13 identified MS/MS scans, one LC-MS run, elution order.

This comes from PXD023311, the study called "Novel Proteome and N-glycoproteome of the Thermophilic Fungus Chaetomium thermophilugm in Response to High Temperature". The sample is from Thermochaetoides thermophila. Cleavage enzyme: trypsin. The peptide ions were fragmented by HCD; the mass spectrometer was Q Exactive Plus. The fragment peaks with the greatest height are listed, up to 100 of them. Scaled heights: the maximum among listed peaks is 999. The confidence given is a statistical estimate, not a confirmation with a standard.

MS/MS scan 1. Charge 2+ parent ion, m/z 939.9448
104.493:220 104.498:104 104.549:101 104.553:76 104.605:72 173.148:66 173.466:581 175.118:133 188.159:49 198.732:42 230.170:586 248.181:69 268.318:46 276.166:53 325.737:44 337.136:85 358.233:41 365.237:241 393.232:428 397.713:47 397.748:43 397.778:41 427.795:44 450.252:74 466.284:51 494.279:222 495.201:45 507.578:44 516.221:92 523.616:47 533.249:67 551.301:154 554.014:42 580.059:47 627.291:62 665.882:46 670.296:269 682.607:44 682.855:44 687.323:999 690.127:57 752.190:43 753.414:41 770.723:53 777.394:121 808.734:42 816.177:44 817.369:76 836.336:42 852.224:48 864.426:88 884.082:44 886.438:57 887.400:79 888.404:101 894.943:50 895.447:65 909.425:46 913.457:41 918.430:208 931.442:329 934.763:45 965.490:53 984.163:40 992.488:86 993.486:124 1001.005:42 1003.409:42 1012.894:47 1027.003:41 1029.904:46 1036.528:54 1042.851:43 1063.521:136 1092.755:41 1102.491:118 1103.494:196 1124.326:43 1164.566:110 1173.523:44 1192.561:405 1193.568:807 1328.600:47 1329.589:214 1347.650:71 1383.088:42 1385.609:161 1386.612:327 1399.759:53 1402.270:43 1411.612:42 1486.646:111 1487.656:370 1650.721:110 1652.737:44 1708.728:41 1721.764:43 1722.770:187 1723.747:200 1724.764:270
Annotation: {"y1 +R": 175.118, "y2 +T": 276.166, "y4 +PC(cam)": 533.249, "y6 +PG": 687.323, "y8 +AE": 887.400, "y10 +SQ": 1102.491, "y13 +GPE": 1385.609, "y14 +T": 1486.646, "b1 +(tmt)-Y": 393.232, "b2 +T": 494.279, "b3 +G": 551.301, "b5 +PE": 777.394, "b6 +S": 864.426, "b7 +Q": 992.488, "b8 +A": 1063.521, "b9 +E": 1192.561, "y4-NH3": 516.221, "y6-NH3": 670.296, "a1": 365.237, "a2": 466.284, "a9": 1164.566, "whole tag": 230.170}
Sequences that fit:
- (tmt)-YTGPESQAEPGPC(cam)TR (very high)
Elemental formula: C76[13C]4H124N21[15N]O28S

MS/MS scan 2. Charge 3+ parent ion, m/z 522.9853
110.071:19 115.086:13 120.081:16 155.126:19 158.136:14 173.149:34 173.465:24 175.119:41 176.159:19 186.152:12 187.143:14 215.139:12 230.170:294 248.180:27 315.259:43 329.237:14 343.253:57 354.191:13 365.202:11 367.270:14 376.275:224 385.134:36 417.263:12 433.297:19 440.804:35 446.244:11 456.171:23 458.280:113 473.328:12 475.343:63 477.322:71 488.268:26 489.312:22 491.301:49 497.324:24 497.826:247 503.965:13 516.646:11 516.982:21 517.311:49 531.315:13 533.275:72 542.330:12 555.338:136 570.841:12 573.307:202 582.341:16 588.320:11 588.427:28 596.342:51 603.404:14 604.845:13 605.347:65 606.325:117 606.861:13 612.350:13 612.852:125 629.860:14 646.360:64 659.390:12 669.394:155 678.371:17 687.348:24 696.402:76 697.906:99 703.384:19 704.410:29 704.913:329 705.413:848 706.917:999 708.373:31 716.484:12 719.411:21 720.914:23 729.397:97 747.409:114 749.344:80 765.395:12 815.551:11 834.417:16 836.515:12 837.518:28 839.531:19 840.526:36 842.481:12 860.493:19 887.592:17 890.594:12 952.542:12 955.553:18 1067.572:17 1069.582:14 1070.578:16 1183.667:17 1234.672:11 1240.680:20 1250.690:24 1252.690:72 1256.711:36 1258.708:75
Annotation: {"y1 +K(tmt)": 376.275, "y2^2+ +K(tmt)": 367.270, "y3^2+ +F": 440.804, "y4^2+ +N": 497.826, "y5^2+ +D": 555.338, "y6^2+ +D": 612.852, "b1 +(tmt)-I": 343.253, "b2 +D": 458.280, "b3 +D": 573.307, "b4 +N": 687.348, "b5 +F": 834.417, "b6^2+ +K(tmt)": 596.342, "y4-NH3^2+": 489.312, "a1": 315.259, "p-H2O^3+": 516.982, "p-NH3^3+": 517.311, "immonium F": 120.081, "whole tag": 230.170}
Sequences that fit:
- (tmt)-IDDNFK(tmt)K(tmt) (very high)
Elemental formula: C63[13C]12H122N13[15N]3O19

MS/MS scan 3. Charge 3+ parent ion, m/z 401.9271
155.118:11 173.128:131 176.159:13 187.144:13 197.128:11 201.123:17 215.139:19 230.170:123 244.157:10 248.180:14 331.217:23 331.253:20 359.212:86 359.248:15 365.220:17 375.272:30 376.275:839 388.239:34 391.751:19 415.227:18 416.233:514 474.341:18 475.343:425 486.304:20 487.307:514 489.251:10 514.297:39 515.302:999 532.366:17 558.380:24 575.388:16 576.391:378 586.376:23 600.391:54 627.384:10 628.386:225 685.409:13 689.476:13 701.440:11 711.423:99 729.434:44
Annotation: {"y1 +K(tmt)": 376.275, "y2 +V": 475.343, "y3 +T": 576.391, "y4 +I": 689.476, "b1 +(tmt)-E": 359.212, "b2 +G": 416.233, "b3 +V": 515.302, "b4 +I": 628.386, "b5 +T": 729.434, "y1-NH3": 359.248, "y3-H2O": 558.380, "b5-H2O": 711.423, "a1": 331.217, "a2": 388.239, "a3": 487.307, "a4": 600.391, "a5": 701.440, "int TV-CO": 173.128, "int IT-CO": 187.144, "int IT-H2O": 197.128, "int TV": 201.123, "int IT": 215.139, "whole tag": 230.170}
Sequences that fit:
- (tmt)-EGVITVK(tmt) (very high)
Elemental formula: C49[13C]8H100N10[15N]2O15

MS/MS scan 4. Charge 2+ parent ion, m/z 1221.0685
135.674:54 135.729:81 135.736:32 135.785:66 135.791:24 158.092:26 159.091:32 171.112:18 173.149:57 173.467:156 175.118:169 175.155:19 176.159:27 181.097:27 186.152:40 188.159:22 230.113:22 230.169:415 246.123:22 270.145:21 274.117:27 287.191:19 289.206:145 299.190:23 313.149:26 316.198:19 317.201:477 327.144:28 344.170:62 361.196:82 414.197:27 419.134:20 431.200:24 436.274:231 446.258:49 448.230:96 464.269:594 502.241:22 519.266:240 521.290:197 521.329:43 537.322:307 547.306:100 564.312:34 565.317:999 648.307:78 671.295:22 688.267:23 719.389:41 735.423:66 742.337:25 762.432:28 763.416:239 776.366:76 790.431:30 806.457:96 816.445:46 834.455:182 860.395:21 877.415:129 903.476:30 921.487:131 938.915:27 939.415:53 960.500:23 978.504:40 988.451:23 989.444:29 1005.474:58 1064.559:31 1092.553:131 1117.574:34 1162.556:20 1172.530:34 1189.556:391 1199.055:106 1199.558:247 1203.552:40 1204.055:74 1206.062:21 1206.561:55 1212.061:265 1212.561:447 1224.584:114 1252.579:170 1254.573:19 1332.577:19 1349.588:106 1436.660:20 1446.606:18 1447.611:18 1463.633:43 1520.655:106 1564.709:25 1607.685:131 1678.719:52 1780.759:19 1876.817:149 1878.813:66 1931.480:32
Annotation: {"y1 +R": 175.118, "y2 +W": 361.196, "y3 +S": 448.230, "y4 +A": 519.266, "y5 +E": 648.307, "y6 +Q": 776.366, "y7 +T": 877.415, "y8 +Q": 1005.474, "y10 +PS": 1189.556, "y11 +C(cam)": 1349.588, "y12 +N": 1463.633, "y13 +G": 1520.655, "y14 +S": 1607.685, "y15 +A": 1678.719, "y17 +PT": 1876.817, "y17^2+": 938.915, "y18^2+ +T": 989.444, "b1 +(tmt)-S": 317.201, "b2 +F": 464.269, "b3 +T": 565.317, "b5 +PT": 763.416, "b6 +A": 834.455, "b7 +S": 921.487, "b8 +G": 978.504, "b9 +N": 1092.553, "b10 +C(cam)": 1252.579, "b12 +PS": 1436.660, "b13 +Q": 1564.709, "y1-NH3": 158.092, "y2-NH3": 344.170, "y3-NH3": 431.200, "y4-NH3": 502.241, "y7-NH3": 860.395, "y8-NH3": 988.451, "y10-NH3": 1172.530, "y12-NH3": 1446.606, "b2-H2O": 446.258, "b3-H2O": 547.306, "b6-H2O": 816.445, "b7-H2O": 903.476, "b8-H2O": 960.500, "a1": 289.206, "a2": 436.274, "a3": 537.322, "a5": 735.423, "a6": 806.457, "a9": 1064.559, "a10": 1224.584, "p-H2O^2+": 1212.061, "p-NH3^2+": 1212.561, "int QT": 230.113, "int SW-CO": 246.123, "int PTA": 270.145, "int SW": 274.117, "int PSQ": 313.149, "int PSQT": 414.197, "int SGNC(cam)": 419.134, "int PSQTQE": 671.295, "immonium W": 159.091, "whole tag": 230.169, "y17^2+ iso1": 939.415, "y12-NH3 iso1": 1447.611}
Sequences that fit:
- (tmt)-SFTPTASGNC(cam)PSQTQEASWR (very high)
Elemental formula: C100[13C]4H158N29[15N]O36S

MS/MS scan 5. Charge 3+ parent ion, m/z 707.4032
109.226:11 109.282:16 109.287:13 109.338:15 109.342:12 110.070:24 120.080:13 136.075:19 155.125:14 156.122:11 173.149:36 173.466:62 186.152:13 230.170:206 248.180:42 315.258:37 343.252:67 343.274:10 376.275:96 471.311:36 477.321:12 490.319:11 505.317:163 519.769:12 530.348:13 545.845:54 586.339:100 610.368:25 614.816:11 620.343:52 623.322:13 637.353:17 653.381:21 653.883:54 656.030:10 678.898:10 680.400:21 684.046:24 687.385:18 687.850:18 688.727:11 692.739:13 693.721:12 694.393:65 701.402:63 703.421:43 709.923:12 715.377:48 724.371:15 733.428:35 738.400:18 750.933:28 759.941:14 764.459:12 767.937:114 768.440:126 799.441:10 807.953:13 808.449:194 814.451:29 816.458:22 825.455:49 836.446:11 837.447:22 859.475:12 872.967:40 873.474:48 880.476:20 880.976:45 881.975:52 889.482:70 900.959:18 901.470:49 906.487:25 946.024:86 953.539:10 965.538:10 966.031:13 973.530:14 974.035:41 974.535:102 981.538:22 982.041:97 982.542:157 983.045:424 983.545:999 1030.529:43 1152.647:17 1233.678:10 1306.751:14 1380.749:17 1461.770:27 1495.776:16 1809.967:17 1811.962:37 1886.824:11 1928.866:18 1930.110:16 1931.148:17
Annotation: {"y1 +K(tmt)": 376.275, "y2 +E": 505.317, "y3 +D": 620.343, "y4 +I": 733.428, "y5^2+ +K(tmt)": 545.845, "y6^2+ +E": 610.368, "y7 +S": 1306.751, "y7^2+": 653.883, "y8^2+ +V": 703.421, "y9^2+ +E": 767.937, "y10^2+ +D": 825.455, "y11^2+ +Q": 889.482, "b1 +(tmt)-L": 343.252, "b2 +Q": 471.311, "b3 +D": 586.339, "b4 +E": 715.377, "b5 +V": 814.451, "b6 +S": 901.470, "b7 +E": 1030.529, "b8^2+ +K(tmt)": 694.393, "b9^2+ +I": 750.933, "b10^2+ +D": 808.449, "b11^2+ +E": 872.967, "y11-H2O^2+": 880.476, "y11-NH3^2+": 880.976, "b10-H2O^2+": 799.441, "a1": 315.258, "a4": 687.385, "p-H2O^3+": 701.402, "whole tag": 230.170, "y9^2+ iso1": 768.440, "b11^2+ iso1": 873.474}
Sequences that fit:
- (tmt)-LQDEVSEK(tmt)IDEK(tmt) (very high)
Elemental formula: C84[13C]12H161N18[15N]3O31

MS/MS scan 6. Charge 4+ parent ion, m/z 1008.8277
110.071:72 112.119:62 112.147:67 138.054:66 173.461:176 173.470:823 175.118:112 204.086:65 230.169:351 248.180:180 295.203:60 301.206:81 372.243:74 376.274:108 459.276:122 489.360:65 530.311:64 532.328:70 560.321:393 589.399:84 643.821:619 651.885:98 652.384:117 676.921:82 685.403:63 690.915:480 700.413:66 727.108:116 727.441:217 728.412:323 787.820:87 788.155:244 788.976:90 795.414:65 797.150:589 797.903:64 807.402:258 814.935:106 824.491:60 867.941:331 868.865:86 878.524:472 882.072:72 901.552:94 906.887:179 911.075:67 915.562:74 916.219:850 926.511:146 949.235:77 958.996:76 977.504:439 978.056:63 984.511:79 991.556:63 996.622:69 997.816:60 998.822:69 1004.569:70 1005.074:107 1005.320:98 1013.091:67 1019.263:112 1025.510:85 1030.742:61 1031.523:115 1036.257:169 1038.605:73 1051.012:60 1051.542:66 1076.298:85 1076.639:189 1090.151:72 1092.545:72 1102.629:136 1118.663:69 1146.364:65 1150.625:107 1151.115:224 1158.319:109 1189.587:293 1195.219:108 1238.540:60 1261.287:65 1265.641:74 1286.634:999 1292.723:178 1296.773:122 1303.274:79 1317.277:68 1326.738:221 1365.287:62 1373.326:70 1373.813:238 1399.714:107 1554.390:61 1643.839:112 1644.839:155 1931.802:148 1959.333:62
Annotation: {"y1 +R": 175.118, "y7": 807.402, "y9 +GI": 977.504, "y11 +PD": 1189.587, "y12 +P": 1286.634, "y12^2+": 643.821, "y13 +L": 1399.714, "y15 +PF": 1643.839, "y23^2+": 1326.738, "y25^3+ +PK(tmt)": 1036.257, "y29^3+": 1158.319, "b1 +(tmt)-A": 301.206, "b2 +A": 372.243, "b3 +S": 459.276, "b4 +T": 560.321, "b6 +PA": 728.412, "b8 +PT": 926.511, "b10^2+ +PK(tmt)": 690.915, "b12^2+ +PV": 788.976, "b13^2+ +A": 824.491, "b16^2+ +SSK(tmt)": 1090.151, "b16^3+": 727.108, "b18^2+ +PL": 1195.219, "b18^3+": 797.150, "b20^2+ +PF": 1317.277, "b20^3+": 878.524, "b21^2+ +L": 1373.813, "b21^3+": 916.219, "b24^3+ +PPD": 1019.263, "a4": 532.328, "a6": 700.413, "p-NH3^4+": 1004.569, "whole tag": 230.169, "b16^3+ iso1": 727.441, "y15 iso1": 1644.839}
Sequences that fit:
- (tmt)-AASTPAPTPK(tmt)PVASSK(tmt)PLPFLPPDGIPATYAER (very high)
Elemental formula: C178[13C]12H302N41[15N]3O51

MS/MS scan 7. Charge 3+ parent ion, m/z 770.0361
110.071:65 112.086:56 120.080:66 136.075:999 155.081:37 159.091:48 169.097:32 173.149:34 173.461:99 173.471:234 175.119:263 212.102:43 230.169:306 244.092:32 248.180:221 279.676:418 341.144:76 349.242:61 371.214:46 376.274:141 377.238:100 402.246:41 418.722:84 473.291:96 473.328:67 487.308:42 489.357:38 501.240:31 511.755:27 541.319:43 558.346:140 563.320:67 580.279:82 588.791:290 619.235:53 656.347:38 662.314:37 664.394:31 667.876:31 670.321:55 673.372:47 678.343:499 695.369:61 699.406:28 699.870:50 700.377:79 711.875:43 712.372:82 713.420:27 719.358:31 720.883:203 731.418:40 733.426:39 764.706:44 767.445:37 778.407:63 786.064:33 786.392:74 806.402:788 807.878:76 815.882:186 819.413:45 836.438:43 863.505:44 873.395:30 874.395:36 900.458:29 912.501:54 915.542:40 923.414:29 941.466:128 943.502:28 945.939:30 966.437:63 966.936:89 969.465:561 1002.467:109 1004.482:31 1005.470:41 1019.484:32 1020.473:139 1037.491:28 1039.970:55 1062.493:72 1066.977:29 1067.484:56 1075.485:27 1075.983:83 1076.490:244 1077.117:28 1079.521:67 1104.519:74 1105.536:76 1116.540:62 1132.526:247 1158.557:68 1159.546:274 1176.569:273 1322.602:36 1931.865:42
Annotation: {"y1 +R": 175.119, "y4 +VGR": 487.308, "y5 +A": 558.346, "y5^2+": 279.676, "y6 +D": 673.372, "y7 +Y": 836.438, "y7^2+": 418.722, "y9^2+ +GE": 511.755, "y10 +G": 1079.521, "y11 +P": 1176.569, "y11^2+": 588.791, "y12^2+ +Y": 670.321, "y14^2+ +QY": 815.882, "y15^2+ +D": 873.395, "y16 +W": 1931.865, "y16^2+": 966.437, "b1 +(tmt)-F": 377.238, "b2 +W": 563.320, "b3 +D": 678.343, "b4 +Q": 806.402, "b5 +Y": 969.465, "b6 +Y": 1132.526, "y3-NH3": 371.214, "y5-NH3": 541.319, "y6-NH3": 656.347, "y7-NH3": 819.413, "y9-H2O": 1004.482, "y9-NH3": 1005.470, "y10-NH3": 1062.493, "y11-H2O": 1158.557, "y11-NH3": 1159.546, "y11-NH3^2+": 580.279, "y12-NH3": 1322.602, "a1": 349.242, "a4": 778.407, "a5": 941.466, "int PG": 155.081, "int PGG": 212.102, "int DQ": 244.092, "int PGGE": 341.144, "int PGGEYD": 619.235, "immonium R-NH3": 112.086, "immonium F": 120.080, "immonium Y": 136.075, "immonium W": 159.091, "whole tag": 230.169, "y16^2+ iso1": 966.936}
Sequences that fit:
- (tmt)-FWDQYYPGGEYDAVGRR (very high)
Elemental formula: C104[13C]4H147N26[15N]O30

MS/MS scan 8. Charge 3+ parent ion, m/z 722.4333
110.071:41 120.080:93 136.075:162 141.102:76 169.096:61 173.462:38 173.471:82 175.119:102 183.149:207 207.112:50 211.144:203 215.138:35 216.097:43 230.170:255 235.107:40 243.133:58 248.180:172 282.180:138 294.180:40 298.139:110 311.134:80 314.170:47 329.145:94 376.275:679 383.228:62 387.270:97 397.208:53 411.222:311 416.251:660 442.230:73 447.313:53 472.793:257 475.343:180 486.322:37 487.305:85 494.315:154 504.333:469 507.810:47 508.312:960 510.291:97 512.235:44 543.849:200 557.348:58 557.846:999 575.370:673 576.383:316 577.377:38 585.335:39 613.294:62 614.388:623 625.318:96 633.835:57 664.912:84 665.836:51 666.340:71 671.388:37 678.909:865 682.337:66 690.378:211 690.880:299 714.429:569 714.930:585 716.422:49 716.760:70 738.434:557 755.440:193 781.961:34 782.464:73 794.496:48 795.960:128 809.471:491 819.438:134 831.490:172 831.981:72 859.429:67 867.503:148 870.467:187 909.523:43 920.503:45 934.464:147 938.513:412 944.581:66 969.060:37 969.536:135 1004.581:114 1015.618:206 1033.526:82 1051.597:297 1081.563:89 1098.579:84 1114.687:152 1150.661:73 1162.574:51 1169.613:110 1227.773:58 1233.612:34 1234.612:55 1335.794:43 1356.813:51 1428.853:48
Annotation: {"y1 +K(tmt)": 376.275, "y2 +Q": 504.333, "y3 +A": 575.370, "y4 +Y": 738.434, "y5 +A": 809.471, "y6 +E": 938.513, "y7 +L": 1051.597, "y8 +V": 1150.661, "b3 +(tmt)-K(tmt)ED": 831.490, "b3^2+": 416.251, "b4 +L": 944.581, "b4^2+": 472.793, "b5 +A": 1015.618, "b5^2+": 508.312, "b6 +V": 1114.687, "b6^2+": 557.846, "b7 +L": 1227.773, "b7^2+": 614.388, "b8 +E": 1356.813, "b8^2+": 678.909, "b9^2+ +A": 714.429, "b10^2+ +Y": 795.960, "y2-H2O": 486.322, "y2-NH3": 487.305, "y6-H2O": 920.503, "p-H2O^3+": 716.422, "p-NH3^3+": 716.760, "int AY-CO": 207.112, "int LE-CO": 215.138, "int AY": 235.107, "int LE": 243.133, "int LEA": 314.170, "immonium Y": 136.075, "whole tag": 230.170, "b9^2+ iso1": 714.930}
Sequences that fit:
- (tmt)-K(tmt)EDLAVLEAYAQK(tmt) (high)
Elemental formula: C90[13C]12H168N19[15N]3O28

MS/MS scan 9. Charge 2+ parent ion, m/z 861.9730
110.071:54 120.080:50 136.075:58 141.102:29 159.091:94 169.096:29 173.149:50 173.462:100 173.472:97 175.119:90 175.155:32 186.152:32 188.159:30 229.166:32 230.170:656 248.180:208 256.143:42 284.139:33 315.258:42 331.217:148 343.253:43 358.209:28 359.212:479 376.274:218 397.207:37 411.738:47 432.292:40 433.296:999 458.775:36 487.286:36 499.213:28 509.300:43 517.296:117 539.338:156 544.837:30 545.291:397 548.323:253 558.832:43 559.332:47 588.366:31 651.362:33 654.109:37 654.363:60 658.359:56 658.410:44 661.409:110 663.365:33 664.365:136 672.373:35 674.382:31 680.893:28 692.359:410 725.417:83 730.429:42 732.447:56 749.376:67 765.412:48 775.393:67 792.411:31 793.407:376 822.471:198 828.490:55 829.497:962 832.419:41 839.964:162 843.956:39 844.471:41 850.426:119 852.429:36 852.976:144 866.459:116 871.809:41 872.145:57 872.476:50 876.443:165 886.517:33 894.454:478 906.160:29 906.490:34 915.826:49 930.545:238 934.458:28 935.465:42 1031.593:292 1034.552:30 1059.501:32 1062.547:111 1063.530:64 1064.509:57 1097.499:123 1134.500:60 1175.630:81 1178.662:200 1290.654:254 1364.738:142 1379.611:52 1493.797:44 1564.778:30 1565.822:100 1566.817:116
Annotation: {"y1 +K(tmt)": 376.274, "y2 +G": 433.296, "y3 +D": 548.323, "y4 +I": 661.409, "y5 +A": 732.447, "y6 +P": 829.497, "y7 +T": 930.545, "y8 +T": 1031.593, "y9 +F": 1178.662, "y10 +W": 1364.738, "b1 +(tmt)-E": 359.212, "b2 +W": 545.291, "b3 +F": 692.359, "b4 +T": 793.407, "b5 +T": 894.454, "b7 +PA": 1062.547, "b8 +I": 1175.630, "b9 +D": 1290.654, "y5-NH3^2+": 358.209, "b4-H2O": 775.393, "b5-H2O": 876.443, "a1": 331.217, "a2": 517.296, "a3": 664.365, "a4": 765.412, "a5": 866.459, "a7": 1034.552, "p-H2O^2+": 852.976, "int PA-CO": 141.102, "int PA": 169.096, "int PAID": 397.207, "immonium F": 120.080, "immonium W": 159.091, "whole tag": 230.170}
Sequences that fit:
- (tmt)-EWFTTPAIDGK(tmt) (very high)
Elemental formula: C75[13C]8H125N15[15N]2O22

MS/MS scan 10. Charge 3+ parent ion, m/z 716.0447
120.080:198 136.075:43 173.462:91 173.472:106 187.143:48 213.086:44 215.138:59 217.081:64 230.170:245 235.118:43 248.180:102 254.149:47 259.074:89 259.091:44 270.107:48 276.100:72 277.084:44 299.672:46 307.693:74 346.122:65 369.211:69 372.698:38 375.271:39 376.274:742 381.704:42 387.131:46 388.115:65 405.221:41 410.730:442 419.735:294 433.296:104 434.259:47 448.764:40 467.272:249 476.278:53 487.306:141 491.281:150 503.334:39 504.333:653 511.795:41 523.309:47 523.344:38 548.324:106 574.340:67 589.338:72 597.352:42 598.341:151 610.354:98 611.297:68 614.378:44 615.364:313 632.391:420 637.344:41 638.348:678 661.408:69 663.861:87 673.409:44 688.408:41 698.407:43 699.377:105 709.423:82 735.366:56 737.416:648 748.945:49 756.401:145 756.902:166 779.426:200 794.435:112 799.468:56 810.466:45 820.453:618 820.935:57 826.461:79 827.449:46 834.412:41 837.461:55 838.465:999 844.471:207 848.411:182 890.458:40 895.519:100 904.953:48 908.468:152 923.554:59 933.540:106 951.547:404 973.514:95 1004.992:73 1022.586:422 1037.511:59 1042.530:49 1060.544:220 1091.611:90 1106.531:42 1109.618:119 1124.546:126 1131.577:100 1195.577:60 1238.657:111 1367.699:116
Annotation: {"y1 +K(tmt)": 376.274, "y2 +Q": 504.333, "y3 +Q": 632.391, "y4 +M(ox)": 779.426, "y5 +E": 908.468, "y6 +E": 1037.511, "y7 +S": 1124.546, "y8 +A": 1195.577, "b2 +(tmt)-GF": 434.259, "b3 +G": 491.281, "b4 +F": 638.348, "b5 +V": 737.416, "b6 +T": 838.465, "b7 +L": 951.547, "b8 +A": 1022.586, "b9 +S": 1109.618, "b10 +E": 1238.657, "b11 +E": 1367.699, "y2-NH3": 487.306, "y3-H2O": 614.378, "y3-NH3": 615.364, "y4-NH3^2+": 381.704, "y5-CH4SO": 844.471, "y5-H2O": 890.458, "y6-CH4SO": 973.514, "y7-CH4SO": 1060.544, "y7-H2O": 1106.531, "y8-CH4SO": 1131.577, "b6-H2O": 820.453, "b7-H2O": 933.540, "b9-H2O": 1091.611, "a4": 610.354, "a5": 709.423, "a6": 810.466, "a7": 923.554, "int TL-CO": 187.143, "int TL": 215.138, "int SE": 217.081, "int EM(ox)-H2O": 259.074, "int EE": 259.091, "int M(ox)Q": 276.100, "int EM(ox)": 277.084, "int SEE": 346.122, "immonium F": 120.080, "whole tag": 230.170}
Sequences that fit:
- (tmt)-GFGFVTLASEEM(ox)QQK(tmt) (very high)
Elemental formula: C90[13C]8H154N20[15N]2O29S

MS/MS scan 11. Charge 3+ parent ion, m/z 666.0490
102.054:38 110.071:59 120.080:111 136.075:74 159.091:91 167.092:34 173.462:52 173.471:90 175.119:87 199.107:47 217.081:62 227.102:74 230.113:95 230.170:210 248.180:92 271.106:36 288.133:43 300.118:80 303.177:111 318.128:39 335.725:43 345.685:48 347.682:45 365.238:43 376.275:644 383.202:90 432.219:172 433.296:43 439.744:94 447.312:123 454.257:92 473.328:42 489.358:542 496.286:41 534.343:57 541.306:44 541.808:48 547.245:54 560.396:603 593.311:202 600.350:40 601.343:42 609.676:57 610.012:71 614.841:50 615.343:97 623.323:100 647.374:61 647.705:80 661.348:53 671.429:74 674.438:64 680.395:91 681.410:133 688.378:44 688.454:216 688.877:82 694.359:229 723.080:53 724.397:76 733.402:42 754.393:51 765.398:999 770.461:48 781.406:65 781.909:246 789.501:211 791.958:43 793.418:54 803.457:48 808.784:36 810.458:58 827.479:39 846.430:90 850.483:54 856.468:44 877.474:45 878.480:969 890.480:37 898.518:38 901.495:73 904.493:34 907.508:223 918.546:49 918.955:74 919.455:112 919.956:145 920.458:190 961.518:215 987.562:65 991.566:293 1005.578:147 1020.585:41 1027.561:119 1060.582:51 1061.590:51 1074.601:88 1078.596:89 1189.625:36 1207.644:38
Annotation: {"y1 +K(tmt)": 376.275, "y2 +I": 489.358, "y3 +A": 560.396, "y4 +Q": 688.454, "y5 +T": 789.501, "y6 +E": 918.546, "y7 +S": 1005.578, "b3 +(tmt)-TEY": 623.323, "b4 +A": 694.359, "b5 +A": 765.398, "b6 +L": 878.480, "b7 +I": 991.566, "b8 +S": 1078.596, "b9 +E": 1207.644, "y4-NH3": 671.429, "y7-H2O": 987.562, "b8-H2O": 1060.582, "b9-H2O": 1189.625, "a6": 850.483, "int SE": 217.081, "int TQ": 230.113, "int SET-H2O": 300.118, "int SET": 318.128, "immonium E": 102.054, "immonium Y": 136.075, "whole tag": 230.170, "b8-H2O iso1": 1061.590}
Sequences that fit:
- (tmt)-TEYAALISETQAIK(tmt) (very high)
Elemental formula: C84[13C]8H152N18[15N]2O28

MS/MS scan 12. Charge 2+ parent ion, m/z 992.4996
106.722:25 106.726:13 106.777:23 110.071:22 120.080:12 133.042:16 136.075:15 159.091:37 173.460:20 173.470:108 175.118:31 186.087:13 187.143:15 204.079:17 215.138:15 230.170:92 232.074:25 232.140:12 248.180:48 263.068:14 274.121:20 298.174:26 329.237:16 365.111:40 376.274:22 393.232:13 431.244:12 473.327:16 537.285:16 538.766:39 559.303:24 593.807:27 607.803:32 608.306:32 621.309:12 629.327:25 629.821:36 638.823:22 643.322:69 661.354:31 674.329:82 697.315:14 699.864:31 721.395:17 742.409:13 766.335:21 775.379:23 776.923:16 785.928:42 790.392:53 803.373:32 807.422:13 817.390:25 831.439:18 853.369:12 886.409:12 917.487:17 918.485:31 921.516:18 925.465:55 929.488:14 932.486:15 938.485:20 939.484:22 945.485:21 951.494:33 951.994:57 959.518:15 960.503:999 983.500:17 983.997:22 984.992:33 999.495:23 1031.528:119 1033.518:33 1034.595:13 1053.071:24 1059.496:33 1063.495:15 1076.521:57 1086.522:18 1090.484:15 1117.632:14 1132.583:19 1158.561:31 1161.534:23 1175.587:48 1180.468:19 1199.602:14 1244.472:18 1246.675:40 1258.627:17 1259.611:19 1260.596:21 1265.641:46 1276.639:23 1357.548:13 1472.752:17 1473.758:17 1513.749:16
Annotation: {"y1 +R": 175.118, "y2 +G": 232.140, "y6": 721.395, "y8 +SL": 921.516, "y9 +L": 1034.595, "b3 +(tmt)-GGS": 431.244, "b4 +Q": 559.303, "b5 +D": 674.329, "b6 +E": 803.373, "b8 +M(ox)L": 1063.495, "y10-CH4SO": 1117.632, "y11-CH4SO": 1246.675, "b7-CH4SO": 886.409, "b8-CH4SO": 999.495, "b9-CH4SO": 1086.522, "b10-CH4SO": 1199.602, "a6": 775.379, "p-CH4SO^2+": 960.503, "p-H2O^2+": 983.500, "p-NH3^2+": 983.997, "immonium F": 120.080, "whole tag": 230.170}
Sequences that fit:
- (tmt)-GGSQDEM(ox)LSLTQFLGR (high)
Elemental formula: C81[13C]4H139N22[15N]O29S

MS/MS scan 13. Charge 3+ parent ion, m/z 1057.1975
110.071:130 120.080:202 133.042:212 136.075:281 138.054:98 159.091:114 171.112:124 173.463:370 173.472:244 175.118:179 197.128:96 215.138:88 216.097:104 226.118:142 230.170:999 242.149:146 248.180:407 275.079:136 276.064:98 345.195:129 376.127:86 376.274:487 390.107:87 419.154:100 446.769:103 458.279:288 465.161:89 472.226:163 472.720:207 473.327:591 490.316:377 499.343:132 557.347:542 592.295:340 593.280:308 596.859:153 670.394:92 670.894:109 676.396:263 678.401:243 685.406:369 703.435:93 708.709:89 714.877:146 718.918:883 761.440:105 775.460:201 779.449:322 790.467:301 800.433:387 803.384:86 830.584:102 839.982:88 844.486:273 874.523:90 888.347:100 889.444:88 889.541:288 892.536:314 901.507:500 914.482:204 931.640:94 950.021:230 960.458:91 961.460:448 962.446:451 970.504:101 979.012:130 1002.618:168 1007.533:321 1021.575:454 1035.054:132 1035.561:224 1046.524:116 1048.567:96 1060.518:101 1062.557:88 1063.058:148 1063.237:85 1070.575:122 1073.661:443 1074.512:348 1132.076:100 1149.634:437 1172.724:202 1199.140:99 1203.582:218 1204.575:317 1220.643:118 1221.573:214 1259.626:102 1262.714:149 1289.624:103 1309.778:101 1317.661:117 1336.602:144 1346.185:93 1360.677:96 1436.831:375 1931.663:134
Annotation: {"y1 +K(tmt)": 376.274, "y2 +N": 490.316, "y3 +W": 676.396, "y5 +PA": 844.486, "y6 +G": 901.507, "y9 +DNE": 1259.626, "y10 +T": 1360.677, "b4": 678.401, "b5 +T": 779.449, "b6 +L": 892.536, "b7 +E": 1021.575, "b8 +Q": 1149.634, "b9 +I": 1262.714, "b5-H2O": 761.440, "b6-H2O": 874.523, "int GPA": 226.118, "immonium Y": 136.075, "immonium W": 159.091, "whole tag": 230.170}
Sequences that fit:
- (tmt)-LTYATLEQINSMNTTDNEGPAWNK(tmt) (very high)
Elemental formula: C132[13C]8H219N33[15N]2O46S